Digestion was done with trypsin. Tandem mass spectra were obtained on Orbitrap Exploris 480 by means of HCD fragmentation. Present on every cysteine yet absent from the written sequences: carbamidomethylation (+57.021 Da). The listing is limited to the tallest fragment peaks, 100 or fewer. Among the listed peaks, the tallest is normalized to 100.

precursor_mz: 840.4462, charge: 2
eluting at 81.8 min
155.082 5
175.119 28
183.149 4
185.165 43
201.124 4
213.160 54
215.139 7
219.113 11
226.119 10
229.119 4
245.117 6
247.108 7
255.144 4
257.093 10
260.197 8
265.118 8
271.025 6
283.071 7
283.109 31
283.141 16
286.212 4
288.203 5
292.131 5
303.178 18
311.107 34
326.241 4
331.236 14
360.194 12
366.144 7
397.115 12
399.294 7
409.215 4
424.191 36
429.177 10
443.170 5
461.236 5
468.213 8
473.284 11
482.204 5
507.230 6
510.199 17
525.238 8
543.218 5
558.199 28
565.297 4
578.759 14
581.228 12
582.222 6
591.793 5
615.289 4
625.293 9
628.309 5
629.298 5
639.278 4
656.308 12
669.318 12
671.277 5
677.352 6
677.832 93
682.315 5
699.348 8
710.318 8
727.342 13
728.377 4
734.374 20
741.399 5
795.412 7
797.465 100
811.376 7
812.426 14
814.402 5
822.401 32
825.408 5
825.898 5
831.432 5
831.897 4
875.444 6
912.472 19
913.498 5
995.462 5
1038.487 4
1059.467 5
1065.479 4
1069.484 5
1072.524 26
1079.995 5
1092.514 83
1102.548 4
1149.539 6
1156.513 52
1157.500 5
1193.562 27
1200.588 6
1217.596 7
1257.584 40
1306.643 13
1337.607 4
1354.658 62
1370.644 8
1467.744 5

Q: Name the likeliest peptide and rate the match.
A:
  VILPGQCDPNINAIR 99%

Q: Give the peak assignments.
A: {"y1": 175.12, "y2": 288.20, "y4": 473.28, "y7": 797.47, "y9": 1072.52, "y10": 1200.59, "y12": 1354.66, "y12 2+": 677.83, "y13": 1467.74, "y13 2+": 734.37, "b2": 213.16, "b3": 326.24, "y10-H2O 2+": 591.79, "y12-NH3 2+": 669.32, "a2": 185.17, "internal-PGQ": 283.14, "internal-PGQC": 443.17, "internal-PGQCD": 558.20}

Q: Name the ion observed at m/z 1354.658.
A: m/z 1354.658 corresponds to y12, i.e. the last 12 residues (PGQCDPNINAIR), charge 1+.

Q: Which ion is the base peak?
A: m/z 797.465: y7, the last 7 residues (PNINAIR), charge 1+.

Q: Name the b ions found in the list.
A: b2 and b3.

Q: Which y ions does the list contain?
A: y1, y2, y4, y7, y9, y10, y12 and y13.